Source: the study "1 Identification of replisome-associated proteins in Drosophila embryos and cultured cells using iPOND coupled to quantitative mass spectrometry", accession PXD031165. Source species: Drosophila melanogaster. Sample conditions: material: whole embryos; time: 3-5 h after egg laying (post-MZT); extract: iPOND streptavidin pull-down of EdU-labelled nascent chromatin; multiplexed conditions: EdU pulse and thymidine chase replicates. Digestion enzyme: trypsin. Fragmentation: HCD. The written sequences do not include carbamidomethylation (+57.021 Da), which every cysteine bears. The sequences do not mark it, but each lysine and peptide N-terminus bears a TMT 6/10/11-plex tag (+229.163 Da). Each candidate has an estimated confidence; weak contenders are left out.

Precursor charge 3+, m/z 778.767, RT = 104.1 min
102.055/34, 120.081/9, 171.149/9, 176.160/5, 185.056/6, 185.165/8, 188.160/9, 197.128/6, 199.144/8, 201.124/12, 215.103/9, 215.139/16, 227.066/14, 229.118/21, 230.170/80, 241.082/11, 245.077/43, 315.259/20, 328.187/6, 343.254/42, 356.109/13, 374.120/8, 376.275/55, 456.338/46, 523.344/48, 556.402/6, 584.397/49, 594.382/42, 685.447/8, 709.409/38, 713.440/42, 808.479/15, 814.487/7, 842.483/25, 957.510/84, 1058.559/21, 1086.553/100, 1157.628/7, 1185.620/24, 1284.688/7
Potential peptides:
  ILQEEDEVVEIVDAFK	0.99
Mods: only the fixed ones
Chemical formula: C100[13C]8H174N20[15N]2O34
Calculated mass: 2333.2772 Da
Explained intensity: 94%
Backbone bonds with an ion: 14 of 15
Annotation:
  102.055 E immonium
  120.081 F immonium
  171.149 internal-VV-CO
  199.144 internal-VV
  201.124 internal-EV-CO
  215.103 internal-VD
  227.066 internal-ED-H2O
  229.118 internal-EV
  230.170 tag ion
  245.077 internal-ED
  315.259 a1+
  328.187 internal-EVV
  343.254 b1+
  356.109 internal-EED-H2O
  374.120 internal-EED
  376.275 y1+
  456.338 b2+
  523.344 y2+
  556.402 a3+
  584.397 b3+
  594.382 y3+
  685.447 a4+
  709.409 y4+
  713.440 b4+
  808.479 y5+
  814.487 a5+
  842.483 b5+
  957.510 b6+
  1058.559 a7+
  1086.553 b7+
  1157.628 a8+
  1185.620 b8+
  1284.688 b9+